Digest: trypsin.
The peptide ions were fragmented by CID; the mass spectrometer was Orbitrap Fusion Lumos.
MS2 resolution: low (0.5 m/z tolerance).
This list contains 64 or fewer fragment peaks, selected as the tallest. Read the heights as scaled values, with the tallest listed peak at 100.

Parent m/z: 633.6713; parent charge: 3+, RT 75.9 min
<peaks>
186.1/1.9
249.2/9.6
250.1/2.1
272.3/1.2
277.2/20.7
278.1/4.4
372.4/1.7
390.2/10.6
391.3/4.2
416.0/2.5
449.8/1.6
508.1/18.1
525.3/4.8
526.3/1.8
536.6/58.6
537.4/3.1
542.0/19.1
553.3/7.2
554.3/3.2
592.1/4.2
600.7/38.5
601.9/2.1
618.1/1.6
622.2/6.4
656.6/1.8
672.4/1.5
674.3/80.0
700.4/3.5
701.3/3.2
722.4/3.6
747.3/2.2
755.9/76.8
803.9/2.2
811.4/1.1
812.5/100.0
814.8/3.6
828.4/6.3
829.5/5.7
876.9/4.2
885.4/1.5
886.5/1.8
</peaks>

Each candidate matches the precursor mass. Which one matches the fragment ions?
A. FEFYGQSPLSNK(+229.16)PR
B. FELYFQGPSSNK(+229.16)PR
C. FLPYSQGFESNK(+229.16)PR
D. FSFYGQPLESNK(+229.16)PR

B, that is, FELYFQGPSSNK(+229.16)PR. Matching b and y ions: 7 for A, 16 for B, 6 for C and 7 for D.

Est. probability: 99%
What each peak is: a2 249.2, y2 272.3, b2 277.2, b3 390.2, y5++ 416.0, y7++ 508.1, a4 525.3, y8++ 536.6, y12+++ 542.0, b4 553.3, b4 M+1 554.3, y9++ 600.7, y10++ 674.3, b5 700.4, y11++ 755.9, b6 828.4, b7 885.4